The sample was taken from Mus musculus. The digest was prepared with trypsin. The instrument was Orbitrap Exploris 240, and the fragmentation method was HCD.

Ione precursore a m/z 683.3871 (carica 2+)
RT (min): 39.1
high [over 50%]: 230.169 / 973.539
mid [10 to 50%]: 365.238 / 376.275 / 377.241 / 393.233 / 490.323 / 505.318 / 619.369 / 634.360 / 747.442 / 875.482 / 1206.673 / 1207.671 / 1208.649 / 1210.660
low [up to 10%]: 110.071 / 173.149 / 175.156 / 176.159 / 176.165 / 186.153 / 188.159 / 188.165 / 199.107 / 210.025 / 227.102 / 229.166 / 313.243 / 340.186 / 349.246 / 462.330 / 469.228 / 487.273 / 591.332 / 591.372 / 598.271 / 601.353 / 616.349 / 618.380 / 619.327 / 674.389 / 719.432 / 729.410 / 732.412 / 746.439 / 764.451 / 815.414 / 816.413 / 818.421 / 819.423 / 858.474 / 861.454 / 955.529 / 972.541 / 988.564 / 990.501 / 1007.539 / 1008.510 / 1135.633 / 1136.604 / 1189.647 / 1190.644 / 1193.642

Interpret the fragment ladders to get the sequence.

The precursor appears at m/z 683.3871 with charge 2+; its neutral mass is 1364.760 Da.

Reading from the C-terminal end, the y series starts at water plus a proton (19.018):
y1 376.275: +357.257 = K(+229.16)
y2 505.318: +129.043 = E
y3 634.360: +129.042 = E
y4 747.442: +113.082 = L/I
y6 973.539: +226.097 = a gap that fits E + P (order open)
From the last y ion to the whole peptide (MH+): 392.23 = Y with the terminal +229.16

From a start of one proton (1.007), the b ions read from the N-terminal end:
b1 393.233: +392.226 = Y with the terminal +229.16
b3 619.327: +226.094 = a gap that fits E + P (order open)
b4 732.412: +113.085 = L/I
b5 861.454: +129.042 = E
b6 990.501: +129.047 = E
From: last b ion; to: whole peptide (MH+ - H2O); difference: 357.26 = K(+229.16)

From these steps alone: (tmt)-Y[gap 226.094]LEEK(tmt). Mass does not tell L from I, so L stands for either.

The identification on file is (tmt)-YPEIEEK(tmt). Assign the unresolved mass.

- PE: calculated 226.095, observed 226.094
Calculated mass 1364.759 Da; observed 1364.760 Da.

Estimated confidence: 0.99
Identified fragments:
ion	m/z
y1 +K(tmt)	376.275
y2 +E	505.318
y3 +E	634.360
y4 +I	747.442
y6 +PE	973.539
y6^2+	487.273
b1 +(tmt)-Y	393.233
b3 +PE	619.327
b4 +I	732.412
b5 +E	861.454
b6 +E	990.501
y3-H2O	616.349
y5-H2O	858.474
y6-H2O	955.529
a1	365.238
a3	591.332
internal PEI	340.186
internal PEIE	469.228
internal PEIEE	598.271
intact tag	230.169